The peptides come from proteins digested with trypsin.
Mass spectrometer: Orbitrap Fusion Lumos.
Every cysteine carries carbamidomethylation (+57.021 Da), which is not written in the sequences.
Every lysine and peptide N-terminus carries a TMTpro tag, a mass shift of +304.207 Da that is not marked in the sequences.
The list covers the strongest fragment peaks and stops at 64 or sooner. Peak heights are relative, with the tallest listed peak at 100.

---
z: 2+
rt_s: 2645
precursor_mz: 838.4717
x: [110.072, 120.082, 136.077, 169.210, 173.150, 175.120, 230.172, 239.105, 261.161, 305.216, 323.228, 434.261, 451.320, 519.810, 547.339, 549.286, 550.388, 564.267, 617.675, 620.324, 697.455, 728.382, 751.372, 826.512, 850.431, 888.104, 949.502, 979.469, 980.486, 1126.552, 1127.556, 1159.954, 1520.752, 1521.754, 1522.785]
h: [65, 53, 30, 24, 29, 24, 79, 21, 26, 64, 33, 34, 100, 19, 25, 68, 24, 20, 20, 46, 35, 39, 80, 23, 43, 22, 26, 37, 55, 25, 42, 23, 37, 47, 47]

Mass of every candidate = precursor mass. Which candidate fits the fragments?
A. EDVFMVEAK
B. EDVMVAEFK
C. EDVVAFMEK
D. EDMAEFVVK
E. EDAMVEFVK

E.

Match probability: 0.99
Fragment annotation: 451.320 -> y1; 550.388 -> y2; 697.455 -> y3; 826.512 -> y4; 434.261 -> b1; 549.286 -> b2; 620.324 -> b3; 751.372 -> b4; 850.431 -> b5; 979.469 -> b6; 1126.552 -> b7; 519.810 -> y6-H2O²⁺; 120.082 -> imm. F; 305.216 -> tag ion